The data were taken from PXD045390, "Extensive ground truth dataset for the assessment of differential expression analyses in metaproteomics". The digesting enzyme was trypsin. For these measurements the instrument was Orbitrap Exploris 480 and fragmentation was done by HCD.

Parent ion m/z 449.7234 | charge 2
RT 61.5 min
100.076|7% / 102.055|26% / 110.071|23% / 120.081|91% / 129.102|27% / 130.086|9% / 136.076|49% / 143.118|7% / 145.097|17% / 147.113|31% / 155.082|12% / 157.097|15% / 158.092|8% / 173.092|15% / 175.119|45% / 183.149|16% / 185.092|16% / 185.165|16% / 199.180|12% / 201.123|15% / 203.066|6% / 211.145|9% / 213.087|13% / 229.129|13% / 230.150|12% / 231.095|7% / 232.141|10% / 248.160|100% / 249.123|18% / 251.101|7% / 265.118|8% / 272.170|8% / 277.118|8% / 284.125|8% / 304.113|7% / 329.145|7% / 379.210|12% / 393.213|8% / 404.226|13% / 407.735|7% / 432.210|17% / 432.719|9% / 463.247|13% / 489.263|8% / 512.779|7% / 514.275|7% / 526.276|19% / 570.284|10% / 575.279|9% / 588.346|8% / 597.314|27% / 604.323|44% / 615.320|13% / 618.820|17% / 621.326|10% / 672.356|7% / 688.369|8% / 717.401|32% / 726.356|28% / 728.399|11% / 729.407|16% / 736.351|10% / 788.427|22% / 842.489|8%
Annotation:
120.081: imm(F)
175.119: y1
726.356: y6
597.314: y5
102.055: imm(E)
526.276: y4
145.097: a2
173.092: b2
379.210: y3
155.082: b2-H2O
232.141: y2
284.125: b3-H2O
158.092: y1-NH3
Possible peptides:
1. ATEAFFGR (prob. 0.99)
Modified residues: none | Calculated mass: 897.4345 Da | Share of listed intensity explained: 29% | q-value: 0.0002 | Residues the ladder does not order: A1-T2